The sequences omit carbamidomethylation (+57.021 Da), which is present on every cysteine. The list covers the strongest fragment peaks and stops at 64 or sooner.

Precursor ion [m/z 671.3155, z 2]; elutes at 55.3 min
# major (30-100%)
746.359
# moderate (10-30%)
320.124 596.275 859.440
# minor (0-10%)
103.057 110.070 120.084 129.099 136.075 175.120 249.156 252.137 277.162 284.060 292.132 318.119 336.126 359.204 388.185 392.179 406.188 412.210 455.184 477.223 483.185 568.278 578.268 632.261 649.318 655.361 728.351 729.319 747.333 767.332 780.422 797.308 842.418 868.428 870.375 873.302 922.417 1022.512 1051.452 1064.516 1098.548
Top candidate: DGFYLPATAACR [0.99]
PTMs: only the fixed ones; Chemical formula: C59H88N16O18S; Precursor error: -1.4 ppm; Share of listed intensity explained: 80%; Precursor neutral mass: 1340.616 Da; Order not fixed by the main ion series: D1-F3, A10-C11
Labelled peaks: 120.084 = immonium F, 136.075 = immonium Y, 175.120 = y1, 292.132 = a3, 318.119 = y2-NH3, 320.124 = b3, 406.188 = y3, 477.223 = y4, 483.185 = b4, 568.278 = a5, 578.268 = y5, 596.275 = b5, 649.318 = y6, 728.351 = y7-H2O, 746.359 = y7, 842.418 = y8-NH3, 859.440 = y8, 1022.512 = y9

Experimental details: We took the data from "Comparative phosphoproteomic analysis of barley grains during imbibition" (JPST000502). Embryos from imbibed half-grains were extracted in 8 M urea, digested with Lys-C and trypsin, and SDB-XC desalted. Phosphopeptides were enriched by HAMMOC titania tips and analysed by LC-MS/MS on a TripleTOF 5600. Recorded for this sample: organism: Hordeum vulgare; strain: Golden Promise; material: embryo; extract: phosphopeptide enrichment (HAMMOC, titania). Protease used: trypsin. Data acquired on TripleTOF 5600.